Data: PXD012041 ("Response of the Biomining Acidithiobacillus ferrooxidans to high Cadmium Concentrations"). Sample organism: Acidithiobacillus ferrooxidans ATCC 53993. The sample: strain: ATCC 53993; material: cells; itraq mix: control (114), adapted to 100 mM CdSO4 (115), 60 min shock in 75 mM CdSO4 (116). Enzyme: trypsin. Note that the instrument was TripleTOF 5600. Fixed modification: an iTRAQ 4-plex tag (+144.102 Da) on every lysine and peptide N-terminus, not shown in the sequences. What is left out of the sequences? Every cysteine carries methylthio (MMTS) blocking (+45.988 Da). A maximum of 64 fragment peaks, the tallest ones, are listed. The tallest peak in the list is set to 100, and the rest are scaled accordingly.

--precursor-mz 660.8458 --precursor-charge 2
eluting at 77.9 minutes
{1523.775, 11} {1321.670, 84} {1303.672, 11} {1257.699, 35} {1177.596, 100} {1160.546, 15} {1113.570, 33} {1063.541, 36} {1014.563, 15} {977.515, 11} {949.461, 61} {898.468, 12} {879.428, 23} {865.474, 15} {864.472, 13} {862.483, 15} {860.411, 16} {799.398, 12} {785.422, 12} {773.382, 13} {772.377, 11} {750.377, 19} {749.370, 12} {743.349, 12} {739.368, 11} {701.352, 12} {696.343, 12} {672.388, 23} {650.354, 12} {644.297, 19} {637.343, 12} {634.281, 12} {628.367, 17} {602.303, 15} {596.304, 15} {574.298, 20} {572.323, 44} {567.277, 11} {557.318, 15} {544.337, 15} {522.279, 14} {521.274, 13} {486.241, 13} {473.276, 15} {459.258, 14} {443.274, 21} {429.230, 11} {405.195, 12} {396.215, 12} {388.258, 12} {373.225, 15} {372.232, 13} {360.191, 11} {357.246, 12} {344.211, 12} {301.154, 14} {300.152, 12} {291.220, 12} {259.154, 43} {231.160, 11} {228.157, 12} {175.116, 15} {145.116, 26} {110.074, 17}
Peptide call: NLAEVEGFAAR [0.98]
Chemical formula: C55[13C]3H93N16[15N]O18; Theoretical neutral mass: 1319.6955 Da; Precursor mass error: -14.0 ppm; Backbone bonds with an ion: 6 of 10; Protein: Ribonuclease VapC (vapC, A0A2W1KKM0); Protein positions: 56-66; Taxon: Acidithiobacillus ferrooxidans; Observed mass: 1319.677 Da; Stretches of unproven order: V5-E6, G7-A10
Fragment assignments:
{1523.775, 11} [?] {1321.670, 84} [?] {1303.672, 11} [?] {1257.699, 35} [?] {1177.596, 100} [?] {1160.546, 15} [?] {1113.570, 33} [?] {1063.541, 36} [?] {1014.563, 15} [?] {977.515, 11} [?] {949.461, 61} [y9+] {898.468, 12} [?] {879.428, 23} [?] {865.474, 15} [?] {864.472, 13} [?] {862.483, 15} [?] {860.411, 16} [y8-H2O+] {799.398, 12} [?] {785.422, 12} [?] {773.382, 13} [?] {772.377, 11} [?] {750.377, 19} [?] {749.370, 12} [y7+] {743.349, 12} [?] {739.368, 11} [?] {701.352, 12} [?] {696.343, 12} [?] {672.388, 23} [?] {650.354, 12} [?] {644.297, 19} [?] {637.343, 12} [?] {634.281, 12} [?] {628.367, 17} [?] {602.303, 15} [?] {596.304, 15} [?] {574.298, 20} [?] {572.323, 44} [b4+] {567.277, 11} [?] {557.318, 15} [?] {544.337, 15} [?] {522.279, 14} [?] {521.274, 13} [y5+] {486.241, 13} [?] {473.276, 15} [?] {459.258, 14} [?] {443.274, 21} [b3+] {429.230, 11} [?] {405.195, 12} [?] {396.215, 12} [?] {388.258, 12} [?] {373.225, 15} [?] {372.232, 13} [b2+] {360.191, 11} [?] {357.246, 12} [?] {344.211, 12} [?] {301.154, 14} [?] {300.152, 12} [?] {291.220, 12} [?] {259.154, 43} [b1+] {231.160, 11} [a1+] {228.157, 12} [?] {175.116, 15} [y1+] {145.116, 26} [?] {110.074, 17} [?]